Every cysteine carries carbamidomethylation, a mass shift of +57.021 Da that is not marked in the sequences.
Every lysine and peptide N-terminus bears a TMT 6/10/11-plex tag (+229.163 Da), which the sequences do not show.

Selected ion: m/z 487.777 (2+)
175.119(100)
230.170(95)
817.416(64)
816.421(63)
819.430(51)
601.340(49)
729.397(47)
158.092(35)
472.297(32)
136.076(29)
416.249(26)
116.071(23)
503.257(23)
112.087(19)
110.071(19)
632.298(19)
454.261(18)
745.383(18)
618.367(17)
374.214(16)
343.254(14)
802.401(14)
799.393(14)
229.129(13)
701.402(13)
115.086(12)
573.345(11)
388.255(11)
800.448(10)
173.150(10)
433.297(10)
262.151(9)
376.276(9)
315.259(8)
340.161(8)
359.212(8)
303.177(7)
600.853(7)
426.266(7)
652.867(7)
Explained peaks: 175.119 is y1, 230.170 is cleaved tag, 601.340 is b3, 729.397 is b5, 158.092 is y1-NH3, 472.297 is b2, 503.257 is y5, 112.087 is immonium R-NH3, 374.214 is y4, 229.129 is y2-NH3, 701.402 is a5, 573.345 is a3, 359.212 is b1, 303.177 is y3
Sequence: ELQ(deam)AGAR
Match probability: 98%
Modified residues: deamidation on Q3
Molecular formula: C38[13C]4H72N11[15N]O14
Monoisotopic mass: 973.5395 Da
Share of listed intensity explained: 48%
Cleavages seen: 6 of 6
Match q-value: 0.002
Organism: Mus musculus
Order not fixed by the main ion series: none

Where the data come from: The sample comes from Mus musculus. Conditions of this sample: strain: C57BL/6N; sex: male and female mixed in TMT set. Proteolysis was carried out with trypsin. Instrument: Orbitrap Exploris 240; fragmentation: HCD.